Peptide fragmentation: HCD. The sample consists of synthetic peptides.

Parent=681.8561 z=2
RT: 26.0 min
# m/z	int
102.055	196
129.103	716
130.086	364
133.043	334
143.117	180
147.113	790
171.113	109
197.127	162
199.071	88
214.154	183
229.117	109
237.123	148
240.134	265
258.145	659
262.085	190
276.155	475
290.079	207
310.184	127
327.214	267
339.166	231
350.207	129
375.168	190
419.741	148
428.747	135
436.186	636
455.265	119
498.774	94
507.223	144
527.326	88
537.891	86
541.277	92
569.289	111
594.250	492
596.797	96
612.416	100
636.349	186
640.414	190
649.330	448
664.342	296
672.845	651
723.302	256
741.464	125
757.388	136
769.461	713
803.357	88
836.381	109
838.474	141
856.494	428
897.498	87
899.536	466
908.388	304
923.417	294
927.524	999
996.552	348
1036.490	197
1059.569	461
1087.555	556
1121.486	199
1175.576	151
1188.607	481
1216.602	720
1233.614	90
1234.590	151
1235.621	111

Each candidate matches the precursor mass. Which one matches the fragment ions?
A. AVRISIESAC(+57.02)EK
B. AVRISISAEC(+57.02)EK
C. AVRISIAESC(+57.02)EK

A: AVRISIESAC(+57.02)EK. Matched b and y ions stand at 20 for A, 15 for B and 15 for C.

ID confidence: confident
Ion assignments: imm. E = 102.055, y1-H2O = 129.103, y1-NH3 = 130.086, imm. C(cam) = 133.043, a2 = 143.117, y1 = 147.113, b2 = 171.113, y2-H2O = 258.145, int. C(+57.02)E-CO = 262.085, y2 = 276.155, int. C(+57.02)E = 290.079, b3-NH3 = 310.184, b3 = 327.214, b8-H2O 2+ = 419.741, b8 2+ = 428.747, y3 = 436.186, b9-H2O 2+ = 455.265, y4 = 507.223, b5 = 527.326, y5 = 594.250, y10 2+ = 596.797, a6 = 612.416, b6 = 640.414, parent-H2O 2+ = 672.845, y6 = 723.302, a7 = 741.464, b7 = 769.461, y7 = 836.381, b8-H2O = 838.474, b8 = 856.494, a9 = 899.536, y8 = 923.417, b9 = 927.524, y9 = 1036.490, b10 = 1087.555, y10-NH3 = 1175.576, a11 = 1188.607, b11 = 1216.602